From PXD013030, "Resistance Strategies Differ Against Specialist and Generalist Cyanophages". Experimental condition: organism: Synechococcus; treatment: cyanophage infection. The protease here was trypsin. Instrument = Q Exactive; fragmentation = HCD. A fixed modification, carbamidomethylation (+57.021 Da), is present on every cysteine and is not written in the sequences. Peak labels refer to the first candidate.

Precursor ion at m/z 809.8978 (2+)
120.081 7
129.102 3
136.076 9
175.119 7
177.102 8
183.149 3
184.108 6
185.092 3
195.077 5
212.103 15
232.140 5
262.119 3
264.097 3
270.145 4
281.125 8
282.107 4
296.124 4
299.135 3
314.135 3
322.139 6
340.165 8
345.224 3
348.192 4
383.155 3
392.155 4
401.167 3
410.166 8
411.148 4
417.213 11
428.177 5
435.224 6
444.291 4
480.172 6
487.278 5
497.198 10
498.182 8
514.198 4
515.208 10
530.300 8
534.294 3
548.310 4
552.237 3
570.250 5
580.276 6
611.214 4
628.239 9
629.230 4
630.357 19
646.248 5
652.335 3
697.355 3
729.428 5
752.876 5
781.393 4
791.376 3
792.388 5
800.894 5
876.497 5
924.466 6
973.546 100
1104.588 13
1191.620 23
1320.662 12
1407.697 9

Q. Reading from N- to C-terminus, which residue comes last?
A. Arginine (R)

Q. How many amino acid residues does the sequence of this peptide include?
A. 15 residues.

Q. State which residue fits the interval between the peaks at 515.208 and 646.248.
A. Between the peaks lies a gap of 131.040, matching methionine (M), for which the residue mass is 131.040.

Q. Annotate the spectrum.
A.
imm F 120.081
y1 175.119
a2 184.108
int. PS 185.092
b2-NH3 195.077
b2 212.103
y2 232.140
b3-H2O 281.125
b3-NH3 282.107
int. PSE-H2O 296.124
b3 299.135
int. PSE 314.135
y3 345.224
int. PSES 401.167
b4-H2O 410.166
b4-NH3 411.148
b4 428.177
y4 444.291
y9^2 487.278
b5-H2O 497.198
b5-NH3 498.182
b5 515.208
b6-H2O 628.239
y6 630.357
b6 646.248
y7 729.428
y14^2 752.876
prec-H2O^2 800.894
y8 876.497
y9 973.546
y10 1104.588
y11 1191.620
y12 1320.662
y13 1407.697

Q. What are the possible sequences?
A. NPSESMPFVGEVLGR (prob. 99%)